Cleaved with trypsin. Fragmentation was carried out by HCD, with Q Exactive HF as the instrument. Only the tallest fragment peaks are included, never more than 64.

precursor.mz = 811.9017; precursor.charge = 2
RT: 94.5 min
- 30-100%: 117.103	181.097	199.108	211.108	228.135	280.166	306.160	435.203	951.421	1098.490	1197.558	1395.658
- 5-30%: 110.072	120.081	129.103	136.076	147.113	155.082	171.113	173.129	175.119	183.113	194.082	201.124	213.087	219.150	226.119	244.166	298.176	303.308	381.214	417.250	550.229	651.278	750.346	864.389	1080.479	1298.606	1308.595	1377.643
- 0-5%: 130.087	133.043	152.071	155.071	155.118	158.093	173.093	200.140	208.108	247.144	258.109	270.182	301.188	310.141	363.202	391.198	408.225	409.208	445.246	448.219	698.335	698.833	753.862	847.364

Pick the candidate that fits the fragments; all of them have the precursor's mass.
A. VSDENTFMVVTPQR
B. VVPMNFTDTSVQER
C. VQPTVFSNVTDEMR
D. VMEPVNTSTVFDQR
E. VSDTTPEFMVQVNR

C, namely VQPTVFSNVTDEMR. Matched b and y ions stand at 1 for A, 1 for B, 14 for C, 1 for D and 1 for E.

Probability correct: 99%
Labelled peaks:
120.081 → Imm-F
158.093 → y1-17
171.113 → PT-28 internal
173.129 → TV-28 internal
175.119 → y1
181.097 → PT-18 internal
183.113 → TV-18 internal
199.108 → PT internal
200.140 → a2
201.124 → TV internal
211.108 → b2-17
219.150 → VF-28 internal
226.119 → QP internal
228.135 → b2
247.144 → VF internal
280.166 → PTV-18 internal
298.176 → PTV internal
306.160 → y2
408.225 → b4-18
409.208 → b4-17
435.203 → y3
445.246 → PTVF internal
448.219 → VFSN internal
550.229 → y4
651.278 → y5
698.335 → y12^2+
698.833 → y12^2+ iso1
750.346 → y6
847.364 → y7-17
864.389 → y7
951.421 → y8
1080.479 → y9-18
1098.490 → y9
1197.558 → y10
1298.606 → y11
1377.643 → y12-18
1395.658 → y12